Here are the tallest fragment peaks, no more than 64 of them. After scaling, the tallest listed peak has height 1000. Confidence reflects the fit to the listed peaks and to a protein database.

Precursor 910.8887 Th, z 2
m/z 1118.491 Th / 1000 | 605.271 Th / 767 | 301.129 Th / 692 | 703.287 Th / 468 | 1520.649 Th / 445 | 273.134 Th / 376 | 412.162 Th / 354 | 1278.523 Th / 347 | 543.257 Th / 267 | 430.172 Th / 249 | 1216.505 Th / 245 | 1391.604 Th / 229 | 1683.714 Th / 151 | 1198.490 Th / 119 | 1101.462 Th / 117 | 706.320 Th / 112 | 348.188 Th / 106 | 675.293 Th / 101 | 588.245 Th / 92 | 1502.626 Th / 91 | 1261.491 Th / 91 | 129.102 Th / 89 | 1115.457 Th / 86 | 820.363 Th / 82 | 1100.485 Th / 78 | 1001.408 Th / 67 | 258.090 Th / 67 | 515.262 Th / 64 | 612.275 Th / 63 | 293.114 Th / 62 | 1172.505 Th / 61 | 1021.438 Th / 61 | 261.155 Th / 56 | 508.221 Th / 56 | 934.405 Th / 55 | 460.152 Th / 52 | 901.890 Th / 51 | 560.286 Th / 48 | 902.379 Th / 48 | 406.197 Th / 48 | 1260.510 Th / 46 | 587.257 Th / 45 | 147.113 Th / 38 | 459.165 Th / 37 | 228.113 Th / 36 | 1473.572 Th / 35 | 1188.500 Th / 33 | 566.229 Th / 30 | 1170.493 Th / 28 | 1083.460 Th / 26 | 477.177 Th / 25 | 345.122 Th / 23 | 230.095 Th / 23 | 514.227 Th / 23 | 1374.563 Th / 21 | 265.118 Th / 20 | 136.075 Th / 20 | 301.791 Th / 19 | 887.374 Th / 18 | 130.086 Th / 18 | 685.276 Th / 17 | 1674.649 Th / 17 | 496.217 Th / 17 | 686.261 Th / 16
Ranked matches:
- HYELC(+57.02)PSNNTPC(+57.02)SNK | confident
Modified residues: carbamidomethylation on C5 and carbamidomethylation on C12; Chemical formula: C74H113N23O27S2; Calculated monoisotopic mass: 1819.7618 Da; Error: +0.6 ppm; Share of listed intensity explained: 94%; Source protein: Uncharacterized protein (SMACR_05495, A0A8S8ZTU5); Protein positions: 167-181; Organism: Sordaria macrospora
Ion assignments: y1 +K = 147.113; y2 +N = 261.155; y3 +S = 348.188; y4 +C(+57.02) = 508.221; y5 +P = 605.271; y6 +T = 706.320; y7 +N = 820.363; y8 +N = 934.405; y9 +S = 1021.438; y10 +P = 1118.491; y11 +C(+57.02) = 1278.523; y12 +L = 1391.604; y13 +E = 1520.649; y14 +Y = 1683.714; b2 +HY = 301.129; b3 +E = 430.172; b4 +L = 543.257; b5 +C(+57.02) = 703.287; b7 +PS = 887.374; b8 +N = 1001.408; b9 +N = 1115.457; b10 +T = 1216.505; y1-H2O = 129.102; y1-NH3 = 130.086; y5-H2O = 587.257; y5-NH3 = 588.245; y10-H2O = 1100.485; y10-NH3 = 1101.462; y11-H2O = 1260.510; y11-NH3 = 1261.491; y13-H2O = 1502.626; b3-H2O = 412.162; b5-H2O = 685.276; b10-H2O = 1198.490; a2 = 273.134; a4 = 515.262; a5 = 675.293; precursor-H2O^2 = 901.890; precursor-NH3^2 = 902.379; C(+57.02)P-CO internal = 230.095; C(+57.02)P internal = 258.090; YE-CO internal = 265.118; YE internal = 293.114; C(+57.02)PS internal = 345.122; YEL internal = 406.197; C(+57.02)PSN internal = 459.165; PSNNT internal = 514.227; YELC(+57.02) internal = 566.229; immonium Y = 136.075

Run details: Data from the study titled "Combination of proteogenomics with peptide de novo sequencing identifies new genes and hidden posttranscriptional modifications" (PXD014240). Sample origin: Sordaria macrospora. Sample conditions: strain: R19027 (wild type); genotype: wild type; genome: PRJNA391581; material: mycelium; time: 7 days; medium: BMM liquid medium; method: trypsin digestion, pH 8. Protein cleavage by trypsin.